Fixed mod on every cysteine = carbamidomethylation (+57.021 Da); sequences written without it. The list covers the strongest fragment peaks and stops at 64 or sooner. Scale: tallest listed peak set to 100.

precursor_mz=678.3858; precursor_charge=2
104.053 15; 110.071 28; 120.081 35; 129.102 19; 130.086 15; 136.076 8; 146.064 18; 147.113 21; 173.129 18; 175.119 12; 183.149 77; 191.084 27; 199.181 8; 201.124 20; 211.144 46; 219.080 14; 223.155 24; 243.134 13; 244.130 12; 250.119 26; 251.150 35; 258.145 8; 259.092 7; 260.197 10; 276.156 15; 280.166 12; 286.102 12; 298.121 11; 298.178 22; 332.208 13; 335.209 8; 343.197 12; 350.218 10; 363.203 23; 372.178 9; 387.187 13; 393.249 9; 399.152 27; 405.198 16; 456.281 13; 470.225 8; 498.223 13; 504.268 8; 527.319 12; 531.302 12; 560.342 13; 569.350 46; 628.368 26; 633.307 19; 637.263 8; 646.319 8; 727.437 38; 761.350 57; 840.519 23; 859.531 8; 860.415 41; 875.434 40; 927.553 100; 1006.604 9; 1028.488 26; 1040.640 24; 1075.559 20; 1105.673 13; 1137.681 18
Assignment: MSPLSIVTALVD[Dehydrated]K [very likely, 90%]
Modifications: dehydration on D12; From protein: Acyl-coenzyme A thioesterase 9, mitochondrial (ACOT9, Q9Y305); Protein's organism: Homo sapiens; Order not fixed by the main ion series: M1-S2
Peak assignments: y9 = 927.55; y11^2+ = 569.35; y7 = 727.44; a2 = 191.08; y6 = 628.37; y10 = 1040.64; y8 = 840.52; int SPL = 298.18; y1 = 147.11; y1-H2O = 129.10; y11 = 1137.68; imm(M) = 104.05; y1-NH3 = 130.09; b2 = 219.08; y4 = 456.28; y11-H2O^2+ = 560.34; int SPL-H2O = 280.17; y3 = 343.20; y2 = 244.13; y5 = 527.32; b3-H2O = 298.12

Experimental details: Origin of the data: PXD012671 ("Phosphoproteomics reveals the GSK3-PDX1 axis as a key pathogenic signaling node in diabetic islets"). The study covers Homo sapiens and Mus musculus. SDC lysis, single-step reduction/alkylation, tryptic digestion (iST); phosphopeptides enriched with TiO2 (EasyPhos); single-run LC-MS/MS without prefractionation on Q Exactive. Sample details: material: pancreatic islets. The enzyme used for digestion was trypsin. For these measurements the instrument was Q Exactive and fragmentation was done by HCD.